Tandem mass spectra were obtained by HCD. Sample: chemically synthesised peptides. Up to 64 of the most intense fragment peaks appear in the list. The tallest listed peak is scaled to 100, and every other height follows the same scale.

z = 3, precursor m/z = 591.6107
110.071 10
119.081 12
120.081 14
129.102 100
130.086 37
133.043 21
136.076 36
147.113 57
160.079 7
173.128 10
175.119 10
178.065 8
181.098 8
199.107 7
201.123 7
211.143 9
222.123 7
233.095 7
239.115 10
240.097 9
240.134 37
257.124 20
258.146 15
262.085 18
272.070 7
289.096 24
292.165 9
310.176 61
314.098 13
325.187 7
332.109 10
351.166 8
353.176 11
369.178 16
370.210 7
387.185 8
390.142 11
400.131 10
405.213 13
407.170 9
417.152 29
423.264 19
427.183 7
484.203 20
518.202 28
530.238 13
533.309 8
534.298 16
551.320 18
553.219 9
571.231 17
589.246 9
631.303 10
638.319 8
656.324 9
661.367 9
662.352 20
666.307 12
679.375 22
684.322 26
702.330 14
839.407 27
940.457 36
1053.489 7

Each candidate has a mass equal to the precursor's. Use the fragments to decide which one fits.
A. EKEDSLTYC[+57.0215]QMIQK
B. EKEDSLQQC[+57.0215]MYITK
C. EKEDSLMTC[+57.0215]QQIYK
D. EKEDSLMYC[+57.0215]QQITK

C
The number of matched b and y ions is 5 for A, 5 for B, 11 for C and 6 for D.

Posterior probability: 99%
What each peak is:
- 129.102: y1-H2O+
- 130.086: y1-NH3+
- 133.043: C(cam) immonium
- 136.076: Y immonium
- 147.113: y1+
- 173.128: int(SL-CO)
- 201.123: int(SL)
- 233.095: int(MT)
- 240.134: b2-H2O+
- 257.124: int(QQ)
- 258.146: b2+
- 262.085: int(TC[+57.0215])
- 289.096: int(C[+57.0215]Q)
- 292.165: y2-H2O+
- 310.176: y2+
- 314.098: int(EDS-H2O)
- 332.109: int(EDS)
- 369.178: b3-H2O+
- 370.210: int(QQI)
- 387.185: b3+
- 390.142: int(TC[+57.0215]Q)
- 405.213: int(QIY)
- 417.152: int(C[+57.0215]QQ)
- 423.264: y3+
- 484.203: b4-H2O+
- 518.202: int(TC[+57.0215]QQ)
- 530.238: int(C[+57.0215]QQI)
- 533.309: y4-H2O+
- 534.298: y4-NH3+
- 551.320: y4+
- 571.231: b5-H2O+
- 589.246: b5+
- 662.352: y5-NH3+
- 679.375: y5+
- 684.322: b6-H2O+
- 702.330: b6+
- 839.407: y6+
- 940.457: y7+
- 1053.489: y8-H2O+